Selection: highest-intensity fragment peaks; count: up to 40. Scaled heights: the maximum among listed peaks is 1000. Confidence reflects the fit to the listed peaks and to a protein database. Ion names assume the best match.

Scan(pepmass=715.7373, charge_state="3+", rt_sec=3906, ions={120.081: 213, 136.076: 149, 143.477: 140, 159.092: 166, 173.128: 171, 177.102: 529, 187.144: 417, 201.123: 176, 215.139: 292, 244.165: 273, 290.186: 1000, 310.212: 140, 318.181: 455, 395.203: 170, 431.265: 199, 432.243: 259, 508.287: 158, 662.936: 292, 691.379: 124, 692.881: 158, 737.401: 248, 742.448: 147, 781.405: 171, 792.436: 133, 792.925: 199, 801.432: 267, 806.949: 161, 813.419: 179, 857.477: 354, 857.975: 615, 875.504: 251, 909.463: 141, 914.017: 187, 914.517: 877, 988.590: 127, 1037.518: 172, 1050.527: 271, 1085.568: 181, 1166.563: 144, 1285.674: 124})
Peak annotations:
ion	m/z
y4	432.243
y6 +MK	691.379
y8 +AL	875.504
y9 +I	988.590
y14 2+	737.401
y15 2+ +Q	801.432
y16 2+ +L	857.975
y17 2+ +I	914.517
b2 +[Carbamidomethyl]-FL	318.181
b3 +I	431.265
b15 2+	857.477
y15-NH3 2+	792.925
a1	177.102
a2	290.186
imm. F	120.081
Best match: [Carbamidomethyl]-FLILQGEVEAIALMKPTSK
Certainty: 0.30
Other candidates: other (0.70)
Precursor neutral mass: 2144.190 Da

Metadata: Organism: Caenorhabditis elegans. Sample details: treatment: BS3 cross-linking; dose: 0.5 mM BS3; extract: in-gel trypsin digest of cross-linked bands. Protein cleavage by trypsin. Spectra from Orbitrap Ascend.